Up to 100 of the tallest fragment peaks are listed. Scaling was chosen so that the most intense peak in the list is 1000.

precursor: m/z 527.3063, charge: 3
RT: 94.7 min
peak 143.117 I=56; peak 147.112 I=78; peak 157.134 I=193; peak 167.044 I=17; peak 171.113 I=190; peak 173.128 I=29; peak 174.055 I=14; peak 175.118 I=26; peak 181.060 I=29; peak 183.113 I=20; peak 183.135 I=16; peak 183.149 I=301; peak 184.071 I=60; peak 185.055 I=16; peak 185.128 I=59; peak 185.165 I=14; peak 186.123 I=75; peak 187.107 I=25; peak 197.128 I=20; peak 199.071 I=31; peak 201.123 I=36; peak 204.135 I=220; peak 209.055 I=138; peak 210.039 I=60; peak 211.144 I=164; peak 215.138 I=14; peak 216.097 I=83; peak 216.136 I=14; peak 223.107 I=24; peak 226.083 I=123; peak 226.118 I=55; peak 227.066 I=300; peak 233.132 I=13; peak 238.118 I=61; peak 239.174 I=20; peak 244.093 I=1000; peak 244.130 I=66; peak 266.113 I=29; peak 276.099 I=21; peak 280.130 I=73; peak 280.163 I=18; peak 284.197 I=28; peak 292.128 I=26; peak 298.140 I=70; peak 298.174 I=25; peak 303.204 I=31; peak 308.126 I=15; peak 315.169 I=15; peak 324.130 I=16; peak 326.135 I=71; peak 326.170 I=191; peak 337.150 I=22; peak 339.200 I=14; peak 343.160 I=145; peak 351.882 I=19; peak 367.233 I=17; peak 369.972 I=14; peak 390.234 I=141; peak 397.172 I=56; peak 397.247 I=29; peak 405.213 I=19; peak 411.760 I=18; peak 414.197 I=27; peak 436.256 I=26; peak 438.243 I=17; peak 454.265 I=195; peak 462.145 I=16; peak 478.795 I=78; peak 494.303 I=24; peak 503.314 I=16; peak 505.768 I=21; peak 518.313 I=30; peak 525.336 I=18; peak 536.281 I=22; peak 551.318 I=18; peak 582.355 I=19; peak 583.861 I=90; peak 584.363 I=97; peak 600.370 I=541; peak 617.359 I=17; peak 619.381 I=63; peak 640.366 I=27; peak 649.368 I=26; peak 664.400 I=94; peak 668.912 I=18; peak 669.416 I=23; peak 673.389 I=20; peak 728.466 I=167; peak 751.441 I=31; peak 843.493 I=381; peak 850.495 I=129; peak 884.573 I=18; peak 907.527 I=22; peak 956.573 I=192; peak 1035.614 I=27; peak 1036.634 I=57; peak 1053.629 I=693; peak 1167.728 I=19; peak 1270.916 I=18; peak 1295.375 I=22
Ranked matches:
* DQVAIPLDKPISVGK 99%
Modifications: none
Calculated mass: 1578.8981 Da
Precursor error: -0.7 ppm
Intensity explained: 81%
Cleavages seen: 13 of 14
Peaks accounted for: b2 at 244.093, y10 at 1053.629, y6 at 600.370, y8 at 843.493, int(IP-CO) at 183.149, b2-NH3 at 227.066, y2 at 204.135, int(PLDK) at 454.265, int(AI-CO) at 157.134, y9 at 956.573, int(PLD) at 326.170, int(VA) at 171.113, y7 at 728.466, int(IP) at 211.144, b3 at 343.160, y4 at 390.234, b2-H2O at 226.083, y11^2+ 13C at 584.363, int(PLDKPI) at 664.400, y11^2+ at 583.861, a2 at 216.097, y1 at 147.112, y9^2+ at 478.795, y2-H2O at 186.123, b3-NH3 at 326.135, int(DK) at 244.130, y12^2+ at 619.381, int(AI) at 185.128, int(VA-CO) at 143.117, b4-NH3 at 397.172, int(IS) at 201.123, y3 at 303.204, y10-H2O^2+ at 518.313, int(PISV) at 397.247, int(IS-CO) at 173.128, int(VAI) at 284.197, y10-H2O at 1035.614, b4 at 414.197, int(PIS) at 298.174, y2-NH3 at 187.107, y13^2+ 13C at 669.416, int(IS-H2O) at 183.113, y6-H2O at 582.355, int(PIS-H2O) at 280.163, int(PLDKP) at 551.318, y13^2+ at 668.912, y5 at 503.314, a3 at 315.169, int(DK-CO) at 216.136

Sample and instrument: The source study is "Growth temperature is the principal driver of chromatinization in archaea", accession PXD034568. Experimental condition: organism: Methanomassiliicoccus luminyensis; strain: DSM 25720; material: cells; extract: whole cell extract; time: 10 days growth. Protein cleavage by trypsin. Setup: Q Exactive, HCD.